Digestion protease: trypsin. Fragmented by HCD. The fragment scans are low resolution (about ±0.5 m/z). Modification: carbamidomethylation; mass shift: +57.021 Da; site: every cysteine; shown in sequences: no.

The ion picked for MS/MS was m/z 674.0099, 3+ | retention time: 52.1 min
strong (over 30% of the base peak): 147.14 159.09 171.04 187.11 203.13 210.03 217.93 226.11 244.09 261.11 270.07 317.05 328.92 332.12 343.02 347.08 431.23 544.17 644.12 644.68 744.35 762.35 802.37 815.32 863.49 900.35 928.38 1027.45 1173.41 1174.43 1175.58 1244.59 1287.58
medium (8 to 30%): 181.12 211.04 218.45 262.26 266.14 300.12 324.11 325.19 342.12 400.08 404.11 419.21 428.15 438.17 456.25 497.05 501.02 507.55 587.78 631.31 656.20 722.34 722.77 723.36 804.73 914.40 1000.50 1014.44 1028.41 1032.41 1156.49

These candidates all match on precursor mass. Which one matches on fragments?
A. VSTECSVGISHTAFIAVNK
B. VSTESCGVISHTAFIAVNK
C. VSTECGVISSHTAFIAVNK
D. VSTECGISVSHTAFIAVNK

Final answer: C, VSTECGVISSHTAFIAVNK. The counts of b and y ions that match are 11 for A, 10 for B, 15 for C and 11 for D.

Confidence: 0.99
Ions assigned: 261.11: y2+; 863.49: y8+; 1174.43: y11+; 159.09: a2+; 187.11: b2+; 270.07: b3-H2O+; 431.23: y4+; 762.35: y7+; 644.68: y12++; 1175.58: y11+ 13C; 147.14: y1+; 744.35: y7-H2O+; 544.17: y5+ or y10++; 1287.58: y12+; 802.37: y15++; 587.78: y11++; 722.34: y14++; 656.20: b13-H2O++; 1000.50: y9+; 501.02: y9++; 342.12: y3-H2O+